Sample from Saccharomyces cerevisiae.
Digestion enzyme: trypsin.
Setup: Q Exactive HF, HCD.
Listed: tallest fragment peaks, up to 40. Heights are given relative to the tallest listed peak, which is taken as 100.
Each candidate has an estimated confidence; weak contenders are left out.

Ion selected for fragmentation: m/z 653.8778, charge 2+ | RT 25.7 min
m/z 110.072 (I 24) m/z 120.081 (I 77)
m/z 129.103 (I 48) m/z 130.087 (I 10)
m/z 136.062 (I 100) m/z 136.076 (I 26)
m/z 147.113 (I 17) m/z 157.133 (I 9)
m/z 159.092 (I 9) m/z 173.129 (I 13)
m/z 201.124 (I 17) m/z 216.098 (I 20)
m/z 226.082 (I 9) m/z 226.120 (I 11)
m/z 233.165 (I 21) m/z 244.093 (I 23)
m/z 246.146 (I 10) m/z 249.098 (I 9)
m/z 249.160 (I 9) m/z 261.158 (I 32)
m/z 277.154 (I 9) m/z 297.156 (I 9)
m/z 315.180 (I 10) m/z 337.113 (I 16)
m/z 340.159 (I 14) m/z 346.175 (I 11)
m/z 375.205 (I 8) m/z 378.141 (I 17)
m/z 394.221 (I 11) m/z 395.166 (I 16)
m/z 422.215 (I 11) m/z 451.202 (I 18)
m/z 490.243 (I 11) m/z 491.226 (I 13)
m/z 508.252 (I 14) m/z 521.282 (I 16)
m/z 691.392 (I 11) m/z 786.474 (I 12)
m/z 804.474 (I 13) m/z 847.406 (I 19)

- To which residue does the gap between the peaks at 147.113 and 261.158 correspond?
  For a gap of 114.045, the match is asparagine (N), with residue mass 114.043.

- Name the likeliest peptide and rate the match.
  GLNHVVALIENK
Probability: 0.99

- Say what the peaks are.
  110.072 immonium H, 129.103 y1-H2O, 130.087 y1-NH3, 147.113 y1, 261.158 y2, 394.221 a4, 422.215 b4, 521.282 b5, 691.392 b7, 786.474 y7, 804.474 b8

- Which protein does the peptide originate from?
  Large ribosomal subunit protein eL8A (RPL8A, P17076), residues 135 to 146.

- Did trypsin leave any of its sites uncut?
  Missed cleavages: none.

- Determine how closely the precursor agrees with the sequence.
  Since the calculated m/z is 653.8775, the error works out to +0.4 ppm.